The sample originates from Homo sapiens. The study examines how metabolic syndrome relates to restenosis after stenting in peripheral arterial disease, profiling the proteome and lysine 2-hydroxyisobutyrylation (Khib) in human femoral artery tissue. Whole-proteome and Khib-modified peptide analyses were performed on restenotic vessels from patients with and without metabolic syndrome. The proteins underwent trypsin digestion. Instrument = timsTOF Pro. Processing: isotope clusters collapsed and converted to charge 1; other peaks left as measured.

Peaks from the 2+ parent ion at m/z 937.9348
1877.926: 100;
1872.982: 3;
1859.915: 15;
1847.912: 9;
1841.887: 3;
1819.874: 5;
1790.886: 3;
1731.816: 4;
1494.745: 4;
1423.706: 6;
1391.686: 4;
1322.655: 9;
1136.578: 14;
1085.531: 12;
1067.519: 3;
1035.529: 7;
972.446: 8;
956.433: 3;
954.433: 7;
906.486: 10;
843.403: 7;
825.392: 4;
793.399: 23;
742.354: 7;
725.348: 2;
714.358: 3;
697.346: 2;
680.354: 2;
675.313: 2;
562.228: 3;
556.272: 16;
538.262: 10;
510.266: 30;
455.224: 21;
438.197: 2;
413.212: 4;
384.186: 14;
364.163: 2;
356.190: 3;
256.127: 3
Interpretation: (+26)-AYWDIMISNHQNSNR [about even]
Neutral mass: 1873.855 Da
Explained peaks:
* 956.433 = y8
* 562.228 = b4
* 675.313 = b5